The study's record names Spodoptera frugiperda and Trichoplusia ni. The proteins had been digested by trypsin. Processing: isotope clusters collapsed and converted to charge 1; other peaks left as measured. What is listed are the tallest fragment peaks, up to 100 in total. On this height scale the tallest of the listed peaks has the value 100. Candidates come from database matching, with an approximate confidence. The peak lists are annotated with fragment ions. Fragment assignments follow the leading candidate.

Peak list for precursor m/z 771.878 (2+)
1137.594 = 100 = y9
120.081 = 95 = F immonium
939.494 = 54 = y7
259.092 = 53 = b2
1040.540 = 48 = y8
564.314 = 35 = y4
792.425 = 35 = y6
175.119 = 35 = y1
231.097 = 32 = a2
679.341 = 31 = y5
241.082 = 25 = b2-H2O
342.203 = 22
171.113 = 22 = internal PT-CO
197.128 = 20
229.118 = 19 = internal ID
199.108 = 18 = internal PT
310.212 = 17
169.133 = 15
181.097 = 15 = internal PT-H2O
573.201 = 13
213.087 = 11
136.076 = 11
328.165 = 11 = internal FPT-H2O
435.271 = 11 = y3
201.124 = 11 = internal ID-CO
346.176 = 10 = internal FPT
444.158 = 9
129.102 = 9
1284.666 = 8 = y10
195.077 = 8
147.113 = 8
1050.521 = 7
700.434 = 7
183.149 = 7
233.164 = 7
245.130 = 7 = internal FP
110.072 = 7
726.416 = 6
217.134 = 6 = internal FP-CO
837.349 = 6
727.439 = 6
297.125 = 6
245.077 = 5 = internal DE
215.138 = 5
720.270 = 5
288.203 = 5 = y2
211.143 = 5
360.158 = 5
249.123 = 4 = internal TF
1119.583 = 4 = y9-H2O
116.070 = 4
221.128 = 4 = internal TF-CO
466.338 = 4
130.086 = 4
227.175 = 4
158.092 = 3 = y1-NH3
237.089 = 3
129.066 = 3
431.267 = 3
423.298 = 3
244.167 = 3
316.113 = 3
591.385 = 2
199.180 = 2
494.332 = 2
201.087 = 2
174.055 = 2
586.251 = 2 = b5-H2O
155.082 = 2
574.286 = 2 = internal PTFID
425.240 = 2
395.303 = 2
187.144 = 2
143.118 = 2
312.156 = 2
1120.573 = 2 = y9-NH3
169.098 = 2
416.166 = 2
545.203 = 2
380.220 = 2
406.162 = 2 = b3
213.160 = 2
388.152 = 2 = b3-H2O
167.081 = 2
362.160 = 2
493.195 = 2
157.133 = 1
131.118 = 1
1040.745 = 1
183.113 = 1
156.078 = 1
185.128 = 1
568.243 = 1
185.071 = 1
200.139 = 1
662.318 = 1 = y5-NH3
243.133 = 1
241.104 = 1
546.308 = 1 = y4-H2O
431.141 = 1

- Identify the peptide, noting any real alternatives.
  EEFPTFIDEFIR
P(correct): 0.99